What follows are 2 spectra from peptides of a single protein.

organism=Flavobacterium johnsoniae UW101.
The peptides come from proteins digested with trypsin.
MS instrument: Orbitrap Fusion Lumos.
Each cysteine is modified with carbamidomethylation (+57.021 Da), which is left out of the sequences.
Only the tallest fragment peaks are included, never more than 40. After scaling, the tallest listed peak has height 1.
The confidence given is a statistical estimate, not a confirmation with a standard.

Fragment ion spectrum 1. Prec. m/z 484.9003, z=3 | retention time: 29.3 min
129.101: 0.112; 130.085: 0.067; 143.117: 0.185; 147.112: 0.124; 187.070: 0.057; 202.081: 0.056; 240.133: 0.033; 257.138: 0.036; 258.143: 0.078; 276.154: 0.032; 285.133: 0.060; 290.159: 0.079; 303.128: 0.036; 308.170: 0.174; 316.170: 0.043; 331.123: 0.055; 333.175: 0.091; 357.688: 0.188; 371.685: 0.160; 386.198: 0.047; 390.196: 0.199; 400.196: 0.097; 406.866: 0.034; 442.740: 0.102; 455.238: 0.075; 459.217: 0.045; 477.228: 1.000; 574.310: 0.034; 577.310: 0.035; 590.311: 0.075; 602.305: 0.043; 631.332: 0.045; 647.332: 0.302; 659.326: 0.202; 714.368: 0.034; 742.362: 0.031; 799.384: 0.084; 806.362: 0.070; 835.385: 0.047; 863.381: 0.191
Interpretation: GIHFFGM[Oxidation]GISGGEK, 0.99
Labelled peaks:
129.101: 0.112 [y1-H2O]; 130.085: 0.067 [y1-NH3]; 143.117: 0.185 [a2]; 147.112: 0.124 [y1]; 187.070: 0.057 [internal-GE]; 202.081: 0.056 [internal-SGG]; 240.133: 0.033 [?]; 257.138: 0.036 [internal-HF-CO]; 258.143: 0.078 [y2-H2O]; 276.154: 0.032 [y2]; 285.133: 0.060 [internal-HF]; 290.159: 0.079 [b3-H2O]; 303.128: 0.036 [?]; 308.170: 0.174 [b3]; 316.170: 0.043 [?]; 331.123: 0.055 [internal-SGGE]; 333.175: 0.091 [y3]; 357.688: 0.188 [?]; 371.685: 0.160 [?]; 386.198: 0.047 [?]; 390.196: 0.199 [y4]; 400.196: 0.097 [?]; 406.866: 0.034 [?]; 442.740: 0.102 [?]; 455.238: 0.075 [b4]; 459.217: 0.045 [y5-H2O]; 477.228: 1.000 [y5]; 574.310: 0.034 [a5]; 577.310: 0.035 [?]; 590.311: 0.075 [y6]; 602.305: 0.043 [b5]; 631.332: 0.045 [a6]; 647.332: 0.302 [y7]; 659.326: 0.202 [b6]; 714.368: 0.034 [?]; 742.362: 0.031 [b7-CH4SO]; 799.384: 0.084 [b8-CH4SO]; 806.362: 0.070 [b7]; 835.385: 0.047 [a8]; 863.381: 0.191 [b8]

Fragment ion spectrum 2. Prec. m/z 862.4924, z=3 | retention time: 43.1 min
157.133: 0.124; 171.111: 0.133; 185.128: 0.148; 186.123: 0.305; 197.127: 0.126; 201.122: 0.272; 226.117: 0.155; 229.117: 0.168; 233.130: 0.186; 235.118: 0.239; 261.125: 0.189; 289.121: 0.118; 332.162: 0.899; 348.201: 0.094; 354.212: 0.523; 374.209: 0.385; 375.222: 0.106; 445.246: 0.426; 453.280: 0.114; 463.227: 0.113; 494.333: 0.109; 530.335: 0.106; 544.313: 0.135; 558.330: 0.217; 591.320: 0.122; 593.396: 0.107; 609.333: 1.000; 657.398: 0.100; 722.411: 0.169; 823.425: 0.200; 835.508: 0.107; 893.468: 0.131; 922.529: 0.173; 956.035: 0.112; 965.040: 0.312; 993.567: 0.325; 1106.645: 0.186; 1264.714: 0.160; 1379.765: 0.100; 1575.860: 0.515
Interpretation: AIM[Oxidation]LLVPAGKPVDSAIASLLPHLDK, 0.99
Labelled peaks:
157.133: 0.124 [a2]; 171.111: 0.133 [?]; 185.128: 0.148 [b2]; 186.123: 0.305 [internal-GK]; 197.127: 0.126 [internal-VP]; 201.122: 0.272 [internal-SL]; 226.117: 0.155 [internal-PAG]; 229.117: 0.168 [internal-LD]; 233.130: 0.186 [internal-IM[Oxidation]-CO]; 235.118: 0.239 [internal-PH]; 261.125: 0.189 [internal-IM[Oxidation]]; 289.121: 0.118 [?]; 332.162: 0.899 [b3]; 348.201: 0.094 [internal-LPH]; 354.212: 0.523 [internal-PAGK]; 374.209: 0.385 [internal-IM[Oxidation]L]; 375.222: 0.106 [y3]; 445.246: 0.426 [b4]; 453.280: 0.114 [?]; 463.227: 0.113 [internal-PHLD]; 494.333: 0.109 [b5-CH4SO]; 530.335: 0.106 [a5]; 544.313: 0.135 [?]; 558.330: 0.217 [b5]; 591.320: 0.122 [y5-H2O]; 593.396: 0.107 [b6-CH4SO]; 609.333: 1.000 [y5]; 657.398: 0.100 [b6]; 722.411: 0.169 [y6]; 823.425: 0.200 [?]; 835.508: 0.107 [?]; 893.468: 0.131 [?]; 922.529: 0.173 [y8]; 956.035: 0.112 [y19-H2O++]; 965.040: 0.312 [y19++]; 993.567: 0.325 [y9]; 1106.645: 0.186 [y10]; 1264.714: 0.160 [y12]; 1379.765: 0.100 [?]; 1575.860: 0.515 [y15]

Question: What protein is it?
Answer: 6-phosphogluconate dehydrogenase, decarboxylating (Fjoh_4799, A5FAH3).

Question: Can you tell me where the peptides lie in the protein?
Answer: AIMLLVPAGKPVDSAIASLLPHLDK (70-94), GIHFFGMGISGGEK (120-133).

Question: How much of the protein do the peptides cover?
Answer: Out of 469 residues, 39; that is 8%.